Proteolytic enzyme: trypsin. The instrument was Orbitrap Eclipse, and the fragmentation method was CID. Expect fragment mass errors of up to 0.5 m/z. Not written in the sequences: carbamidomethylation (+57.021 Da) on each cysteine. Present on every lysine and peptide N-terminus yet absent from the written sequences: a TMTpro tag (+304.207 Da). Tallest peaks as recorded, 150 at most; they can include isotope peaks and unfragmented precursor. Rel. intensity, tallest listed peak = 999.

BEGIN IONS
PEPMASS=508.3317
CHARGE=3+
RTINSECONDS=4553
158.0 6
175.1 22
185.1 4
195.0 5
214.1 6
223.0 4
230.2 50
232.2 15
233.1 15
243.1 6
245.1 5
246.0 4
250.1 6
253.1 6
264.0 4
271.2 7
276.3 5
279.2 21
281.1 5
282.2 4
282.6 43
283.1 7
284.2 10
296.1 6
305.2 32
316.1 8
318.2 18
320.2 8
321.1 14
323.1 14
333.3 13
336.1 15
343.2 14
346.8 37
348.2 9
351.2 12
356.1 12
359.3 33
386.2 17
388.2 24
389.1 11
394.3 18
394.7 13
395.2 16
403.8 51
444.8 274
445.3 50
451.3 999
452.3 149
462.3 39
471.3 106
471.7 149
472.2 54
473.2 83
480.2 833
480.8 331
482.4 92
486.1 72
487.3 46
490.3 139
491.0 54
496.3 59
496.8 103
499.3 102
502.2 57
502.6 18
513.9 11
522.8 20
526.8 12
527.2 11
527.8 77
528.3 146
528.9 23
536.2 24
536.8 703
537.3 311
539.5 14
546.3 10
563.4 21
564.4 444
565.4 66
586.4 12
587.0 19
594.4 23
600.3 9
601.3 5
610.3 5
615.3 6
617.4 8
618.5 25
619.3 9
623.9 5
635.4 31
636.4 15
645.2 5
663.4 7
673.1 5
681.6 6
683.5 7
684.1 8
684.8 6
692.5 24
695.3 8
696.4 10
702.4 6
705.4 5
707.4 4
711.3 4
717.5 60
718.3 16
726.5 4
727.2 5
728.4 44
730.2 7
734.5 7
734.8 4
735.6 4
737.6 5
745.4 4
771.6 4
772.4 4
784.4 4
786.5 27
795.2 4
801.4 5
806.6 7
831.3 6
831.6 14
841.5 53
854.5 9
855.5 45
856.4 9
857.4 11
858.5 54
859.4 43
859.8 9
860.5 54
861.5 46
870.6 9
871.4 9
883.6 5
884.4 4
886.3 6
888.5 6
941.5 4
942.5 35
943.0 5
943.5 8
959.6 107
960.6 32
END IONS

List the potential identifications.
LSIVNGAIK
Confidence: 0.99
Could also be: n/a

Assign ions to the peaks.
y4²⁺ = 346.8, b4²⁺ = 359.3, y5²⁺ = 403.8, b6²⁺ = 444.8, y1 = 451.3, y1 M+1 = 452.3, b7-H2O²⁺ = 471.3, b7²⁺ = 480.2, b8-H2O²⁺ or b8-NH3²⁺ = 528.3, b8²⁺ = 536.8, y2 = 564.4, y2 M+1 = 565.4, y3 = 635.4, y3 M+1 = 636.4, y4 = 692.5, b4 = 717.5, b4 M+1 = 718.3, b7 = 959.6, b7 M+1 = 960.6

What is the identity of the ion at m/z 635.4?
That's y3 at m/z 635.4, in other words the last 3 residues (AIK), charge 1+.

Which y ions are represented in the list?
y1, y2, y3, y4 and y5.